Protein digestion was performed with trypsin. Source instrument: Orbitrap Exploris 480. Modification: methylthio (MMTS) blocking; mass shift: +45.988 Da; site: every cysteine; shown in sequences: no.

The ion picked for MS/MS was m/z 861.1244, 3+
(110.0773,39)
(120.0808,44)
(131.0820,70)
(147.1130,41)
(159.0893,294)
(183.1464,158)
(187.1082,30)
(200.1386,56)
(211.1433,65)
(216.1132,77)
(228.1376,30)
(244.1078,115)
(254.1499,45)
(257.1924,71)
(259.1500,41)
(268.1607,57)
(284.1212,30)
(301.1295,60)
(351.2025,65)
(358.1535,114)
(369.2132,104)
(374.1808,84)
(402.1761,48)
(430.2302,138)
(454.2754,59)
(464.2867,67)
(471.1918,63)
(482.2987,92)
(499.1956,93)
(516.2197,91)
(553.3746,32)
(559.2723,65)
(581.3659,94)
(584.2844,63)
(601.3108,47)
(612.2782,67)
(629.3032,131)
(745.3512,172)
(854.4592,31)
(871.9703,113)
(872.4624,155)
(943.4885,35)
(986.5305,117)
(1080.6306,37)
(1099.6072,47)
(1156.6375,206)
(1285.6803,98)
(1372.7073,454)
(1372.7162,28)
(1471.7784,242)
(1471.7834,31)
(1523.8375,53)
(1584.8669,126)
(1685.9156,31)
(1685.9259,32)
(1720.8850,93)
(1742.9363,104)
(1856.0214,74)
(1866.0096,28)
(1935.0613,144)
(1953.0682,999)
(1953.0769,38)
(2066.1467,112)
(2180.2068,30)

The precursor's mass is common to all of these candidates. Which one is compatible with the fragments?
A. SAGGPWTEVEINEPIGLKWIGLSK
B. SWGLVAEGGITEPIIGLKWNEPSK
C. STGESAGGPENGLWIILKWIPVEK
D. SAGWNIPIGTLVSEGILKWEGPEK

The answer is SAGWNIPIGTLVSEGILKWEGPEK, option D.

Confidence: 0.99
Fragment assignments:
m/z 131.0820: a2
m/z 147.1130: y1
m/z 159.0893: immonium W
m/z 187.1082: y3++
m/z 211.1433: int. IP
m/z 216.1132: int. GW-CO
m/z 244.1078: int. GW
m/z 301.1295: int. WN
m/z 358.1535: int. GWN
m/z 369.2132: int. PIGT
m/z 374.1808: a4
m/z 402.1761: b4
m/z 430.2302: y4
m/z 482.2987: int. PIGTL
m/z 499.1956: b5-NH3
m/z 516.2197: b5
m/z 559.2723: y5
m/z 581.3659: int. PIGTLV
m/z 601.3108: a6
m/z 612.2782: b6-NH3
m/z 629.3032: b6
m/z 745.3512: y6
m/z 871.9703: y16++
m/z 986.5305: y8
m/z 1099.6072: y9
m/z 1156.6375: y10
m/z 1285.6803: y11
m/z 1372.7073: y12
m/z 1471.7784: y13
m/z 1584.8669: y14
m/z 1685.9156: y15
m/z 1742.9363: y16
m/z 1856.0214: y17
m/z 1935.0613: y18-H2O
m/z 1953.0682: y18
m/z 2066.1467: y19
m/z 2180.2068: y20